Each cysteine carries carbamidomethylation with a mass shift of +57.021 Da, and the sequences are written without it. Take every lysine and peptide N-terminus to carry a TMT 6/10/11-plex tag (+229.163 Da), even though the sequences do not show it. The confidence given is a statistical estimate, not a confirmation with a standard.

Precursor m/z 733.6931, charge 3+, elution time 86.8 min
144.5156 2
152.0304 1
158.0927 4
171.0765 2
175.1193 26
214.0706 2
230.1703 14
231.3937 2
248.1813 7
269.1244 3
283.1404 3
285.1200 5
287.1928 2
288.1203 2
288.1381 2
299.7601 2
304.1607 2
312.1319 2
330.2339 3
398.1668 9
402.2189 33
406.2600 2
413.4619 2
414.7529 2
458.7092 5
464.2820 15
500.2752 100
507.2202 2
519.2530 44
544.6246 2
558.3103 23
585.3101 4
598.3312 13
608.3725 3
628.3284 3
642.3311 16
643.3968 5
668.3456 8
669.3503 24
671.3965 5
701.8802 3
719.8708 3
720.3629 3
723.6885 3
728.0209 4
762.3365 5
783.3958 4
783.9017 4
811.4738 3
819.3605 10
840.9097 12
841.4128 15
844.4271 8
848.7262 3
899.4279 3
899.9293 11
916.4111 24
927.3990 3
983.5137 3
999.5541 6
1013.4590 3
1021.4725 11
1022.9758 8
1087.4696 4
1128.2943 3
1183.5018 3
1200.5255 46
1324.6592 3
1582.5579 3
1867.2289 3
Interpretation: GDVGIRGDP[Oxidation]GNPGQDSQER [high]
Modifications: oxidation on P9 | Calculated monoisotopic mass: 2198.0515 Da | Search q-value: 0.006 | Source protein: Collagen alpha-3(VI) chain (COL6A3, P12111) | Protein positions: 2149-2167 | Taxon: Homo sapiens | Precursor neutral mass: 2198.057 Da
Explained peaks:
175.1193: y1
304.1607: y2
519.2530: y4
762.3365: y6
819.3605: y7
916.4111: y8
458.7092: y8(2+)
1087.4696: y10
1200.5255: y11
899.4279: y17(2+)
287.1928: b1
402.2189: b2
558.3103: b4
671.3965: b5
999.5541: b8
500.2752: b8(2+)
585.3101: b10(2+)
642.3311: b11(2+)
783.3958: b14(2+)
840.9097: b15(2+)
158.0927: y1-NH3
507.2202: y9-NH3(2+)
1183.5018: y11-NH3
643.3968: a5
728.0209: prec-NH3(3+)
171.0765: internal P[Oxidation]G
269.1244: internal GNP
283.1404: internal PGQ
285.1200: internal P[Oxidation]GN
398.1668: internal PGQD
230.1703: cleaved tag
783.9017: b14(2+) iso1
841.4128: b15(2+) iso1

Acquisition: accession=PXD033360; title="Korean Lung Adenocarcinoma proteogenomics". Derived from Homo sapiens. Conditions of this sample: material: lung tissue; clinical group: never-smoker lung adenocarcinoma without EGFR or ALK alteration; extract: tryptic peptides, high-pH reversed-phase fraction, global proteome; fraction: 11. The proteins had been digested by trypsin. Acquisition: HCD on Q Exactive.